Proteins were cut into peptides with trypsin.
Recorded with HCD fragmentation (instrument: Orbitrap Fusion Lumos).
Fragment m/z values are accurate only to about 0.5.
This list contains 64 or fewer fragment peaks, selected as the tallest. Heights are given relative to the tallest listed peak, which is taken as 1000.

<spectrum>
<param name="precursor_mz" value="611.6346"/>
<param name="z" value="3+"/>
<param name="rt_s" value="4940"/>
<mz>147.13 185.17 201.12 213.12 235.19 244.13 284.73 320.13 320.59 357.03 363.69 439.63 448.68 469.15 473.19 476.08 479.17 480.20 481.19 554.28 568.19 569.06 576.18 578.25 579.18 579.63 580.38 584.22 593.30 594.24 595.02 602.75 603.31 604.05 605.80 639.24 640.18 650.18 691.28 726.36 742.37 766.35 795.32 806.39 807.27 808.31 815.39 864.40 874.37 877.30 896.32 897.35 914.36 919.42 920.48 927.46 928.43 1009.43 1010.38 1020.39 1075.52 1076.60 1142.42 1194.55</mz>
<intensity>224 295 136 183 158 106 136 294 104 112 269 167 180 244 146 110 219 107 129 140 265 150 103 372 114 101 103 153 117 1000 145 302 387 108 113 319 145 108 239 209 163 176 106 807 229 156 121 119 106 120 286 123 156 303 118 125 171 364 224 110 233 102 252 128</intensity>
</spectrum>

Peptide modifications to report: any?
Yes. To be listed: oxidation on M4 and oxidation on M14.

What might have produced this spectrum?
HSPM[Oxidation]VASSTLDIVM[Oxidation]ANK [99%]

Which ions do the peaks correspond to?
y1+ at 147.13, b4++ at 235.19, y2-NH3+ at 244.13, b5++ at 284.73, b6++ at 320.13, b7++ at 363.69, b9-H2O++ at 448.68, b4+ at 469.15, y4+ at 479.17, y10++ at 554.28, b5+ at 568.19, y5+ at 578.25, y5+ isotope at 579.18, prec-H2O+++ at 605.80, b6+ at 639.24, b6+ isotope at 640.18, y6+ at 691.28, b7+ at 726.36, b14-H2O++ at 742.37, b8-H2O+ at 795.32, y7+ at 806.39, y7+ isotope at 807.27, b9-H2O+ at 896.32, b9-H2O+ isotope at 897.35, b9+ at 914.36, y8+ at 919.42, y8+ isotope at 920.48, b10-H2O+ at 1009.43, b10-H2O+ isotope at 1010.38, y9+ at 1020.39, b11+ at 1142.42, y11+ at 1194.55

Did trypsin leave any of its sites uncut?
No missed sites.

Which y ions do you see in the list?
y1, y4, y5, y6, y7, y8, y9, y10 and y11.

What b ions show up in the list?
b4, b5, b6, b7, b9 and b11.

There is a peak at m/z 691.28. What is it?
The peak at m/z 691.28 is the ion y6+, which here means the last 6 residues (IVMANK), charge 1+.